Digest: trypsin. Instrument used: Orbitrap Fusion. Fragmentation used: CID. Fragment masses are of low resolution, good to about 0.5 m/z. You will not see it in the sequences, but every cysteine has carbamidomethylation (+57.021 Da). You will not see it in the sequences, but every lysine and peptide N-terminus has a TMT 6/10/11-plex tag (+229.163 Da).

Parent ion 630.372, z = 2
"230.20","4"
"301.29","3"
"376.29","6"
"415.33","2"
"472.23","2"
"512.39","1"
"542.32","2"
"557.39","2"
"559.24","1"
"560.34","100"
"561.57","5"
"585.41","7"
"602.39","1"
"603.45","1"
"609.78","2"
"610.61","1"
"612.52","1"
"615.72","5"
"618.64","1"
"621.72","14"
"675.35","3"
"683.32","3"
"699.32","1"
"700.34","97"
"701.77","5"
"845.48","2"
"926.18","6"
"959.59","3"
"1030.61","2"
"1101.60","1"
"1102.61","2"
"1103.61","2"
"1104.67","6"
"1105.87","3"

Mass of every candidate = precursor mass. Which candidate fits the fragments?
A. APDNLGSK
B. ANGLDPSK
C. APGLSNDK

Result: B, ANGLDPSK. Number of matched b and y ions: 3 for A, 10 for B and 3 for C.

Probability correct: 99%
Peak labels: 301.29 -> b1; 376.29 -> y1; 415.33 -> b2; 472.23 -> b3; 560.34 -> y3; 585.41 -> b4; 621.72 -> precursor-H2O++; 675.35 -> y4; 683.32 -> b5-NH3; 700.34 -> b5; 959.59 -> y7